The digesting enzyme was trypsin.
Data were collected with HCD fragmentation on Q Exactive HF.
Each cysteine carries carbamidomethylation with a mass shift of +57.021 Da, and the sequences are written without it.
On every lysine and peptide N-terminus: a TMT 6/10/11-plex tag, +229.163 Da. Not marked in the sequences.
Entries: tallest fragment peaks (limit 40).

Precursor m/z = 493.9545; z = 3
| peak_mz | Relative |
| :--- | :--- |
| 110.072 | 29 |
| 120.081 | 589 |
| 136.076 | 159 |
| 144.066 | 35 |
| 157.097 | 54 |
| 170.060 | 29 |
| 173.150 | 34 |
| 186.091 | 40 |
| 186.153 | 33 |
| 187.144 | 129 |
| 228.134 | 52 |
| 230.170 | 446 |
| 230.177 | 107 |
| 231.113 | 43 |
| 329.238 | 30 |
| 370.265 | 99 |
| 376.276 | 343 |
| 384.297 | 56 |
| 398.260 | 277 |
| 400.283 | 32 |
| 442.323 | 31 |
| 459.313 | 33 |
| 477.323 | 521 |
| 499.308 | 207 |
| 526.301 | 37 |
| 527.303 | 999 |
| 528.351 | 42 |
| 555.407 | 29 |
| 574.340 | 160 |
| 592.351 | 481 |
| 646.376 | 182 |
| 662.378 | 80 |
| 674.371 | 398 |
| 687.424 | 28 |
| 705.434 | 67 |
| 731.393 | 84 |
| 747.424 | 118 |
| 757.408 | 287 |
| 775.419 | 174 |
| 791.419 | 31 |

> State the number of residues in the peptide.
Length: 9 residues.

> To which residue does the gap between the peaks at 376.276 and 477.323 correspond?
With a residue mass of 101.048, threonine (T) matches the gap of 101.047.

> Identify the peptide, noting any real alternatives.
PAEFTIDTK
Match confidence: firm, 99%

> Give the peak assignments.
120.081 -> imm F, 230.170 -> tag ion, 370.265 -> a(2), 376.276 -> y(1), 398.260 -> b(2), 459.313 -> y(2)-H2O, 477.323 -> y(2), 499.308 -> a(3), 527.303 -> b(3), 574.340 -> y(3)-H2O, 592.351 -> y(3), 646.376 -> a(4), 674.371 -> b(4), 687.424 -> y(4)-H2O, 705.434 -> y(4), 747.424 -> a(5), 757.408 -> b(5)-H2O, 775.419 -> b(5)

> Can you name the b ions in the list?
b2, b3, b4 and b5.

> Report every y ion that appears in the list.
y1, y2, y3 and y4.

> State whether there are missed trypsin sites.
No.